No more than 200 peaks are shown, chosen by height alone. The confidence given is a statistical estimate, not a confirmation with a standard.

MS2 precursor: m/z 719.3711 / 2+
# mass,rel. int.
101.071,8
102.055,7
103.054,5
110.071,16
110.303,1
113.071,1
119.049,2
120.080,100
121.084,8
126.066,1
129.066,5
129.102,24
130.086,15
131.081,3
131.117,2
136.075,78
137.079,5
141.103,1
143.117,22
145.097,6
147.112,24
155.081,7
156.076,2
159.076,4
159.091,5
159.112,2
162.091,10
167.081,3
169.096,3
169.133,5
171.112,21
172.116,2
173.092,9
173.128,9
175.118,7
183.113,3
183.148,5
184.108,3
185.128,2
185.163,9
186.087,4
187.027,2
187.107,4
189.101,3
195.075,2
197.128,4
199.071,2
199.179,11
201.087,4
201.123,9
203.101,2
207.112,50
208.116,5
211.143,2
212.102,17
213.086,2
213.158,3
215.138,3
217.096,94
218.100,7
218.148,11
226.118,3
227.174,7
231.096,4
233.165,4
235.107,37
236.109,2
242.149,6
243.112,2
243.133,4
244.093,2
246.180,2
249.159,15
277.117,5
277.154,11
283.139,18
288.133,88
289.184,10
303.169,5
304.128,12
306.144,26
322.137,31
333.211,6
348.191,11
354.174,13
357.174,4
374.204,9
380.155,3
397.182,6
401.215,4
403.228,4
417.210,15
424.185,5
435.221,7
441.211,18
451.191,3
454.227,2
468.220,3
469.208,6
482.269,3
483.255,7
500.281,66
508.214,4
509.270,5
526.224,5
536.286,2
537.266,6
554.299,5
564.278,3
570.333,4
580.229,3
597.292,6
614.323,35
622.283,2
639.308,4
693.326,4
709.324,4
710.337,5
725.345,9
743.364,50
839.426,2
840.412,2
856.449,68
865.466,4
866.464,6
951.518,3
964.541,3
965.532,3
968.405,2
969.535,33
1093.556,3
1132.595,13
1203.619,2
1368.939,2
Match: FSAYLLENPNAAK [0.99]
Elemental formula: C66H100N16O20; Calculated monoisotopic mass: 1436.7300 Da; Error: -1.6 ppm; Explained intensity: 75%; Cleavages seen: 11 of 12; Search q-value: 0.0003; Measured neutral mass: 1436.728 Da
Annotated peaks:
147.112	y1
218.148	y2
289.184	y3
403.228	y4
500.281	y5
614.323	y6
743.364	y7
856.449	y8
969.535	y9
1132.595	y10
235.107	b2
306.144	b3
469.208	b4
129.102	y1-H2O
130.086	y1-NH3
201.123	y2-NH3
483.255	y5-NH3
597.292	y6-NH3
839.426	y8-NH3
951.518	y9-H2O
217.096	b2-H2O
288.133	b3-H2O
451.191	b4-H2O
564.278	b5-H2O
207.112	a2
441.211	a4
131.081	int. SA-CO
159.076	int. SA
184.108	int. NP-CO
186.087	int. NA
199.179	int. LL-CO
212.102	int. NP
215.138	int. LE-CO
227.174	int. LL
243.133	int. LE
244.093	int. EN
249.159	int. YL-CO
277.154	int. YL
283.139	int. PNA
304.128	int. SAY-H2O
322.137	int. SAY
348.191	int. AYL
354.174	int. PNAA
357.174	int. LEN
397.182	int. NPNA
435.221	int. SAYL
454.227	int. LENP
102.055	Imm-E
120.080	Imm-F
136.075	Imm-Y
121.084	Imm-F+i
137.079	Imm-Y+i
208.116	a2+i
218.100	b2-H2O+i
236.109	b2+i

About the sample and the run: Proteins were cut into peptides with trypsin. Mass spectrometer: Q Exactive. These are deconvoluted peaks, so an ion of higher charge, the precursor included, can appear at its 1+ m/z.